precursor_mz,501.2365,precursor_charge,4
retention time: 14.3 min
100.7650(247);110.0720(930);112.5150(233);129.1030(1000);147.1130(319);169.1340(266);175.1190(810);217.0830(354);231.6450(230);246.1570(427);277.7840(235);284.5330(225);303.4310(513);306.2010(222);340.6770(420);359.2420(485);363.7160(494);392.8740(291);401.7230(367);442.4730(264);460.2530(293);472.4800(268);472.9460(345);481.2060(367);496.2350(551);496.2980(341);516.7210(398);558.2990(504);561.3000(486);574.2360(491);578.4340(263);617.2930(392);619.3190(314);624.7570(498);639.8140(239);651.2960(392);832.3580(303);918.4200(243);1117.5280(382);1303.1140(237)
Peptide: DGTRKPVTDAENC[+119.0041]HLAR - highly likely
Share of listed intensity explained: 37%
Taxon: Bos taurus
Observed mass: 2000.917 Da
Order taken from the database: G2-K5, P6-V7, N12-C13
Peak labels:
  175.1190 y1
  246.1570 y2
  359.2420 y3
  496.2980 y4
  832.3580 y6
  481.2060 y7(2+)
  516.7210 y8(2+)
  574.2360 y9(2+)
  624.7570 y10(2+)
  472.4800 y16(4+)
  558.2990 b5
  110.0720 imm H

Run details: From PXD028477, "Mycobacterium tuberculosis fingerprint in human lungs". Organisms in this study: Homo sapiens and Mycobacterium tuberculosis H37Rv. Recorded for this sample: material: exhaled breath condensate; extract: total protein, trypsin digest. The sample was digested using trypsin. The mass spectrometer was Q Exactive HF-X.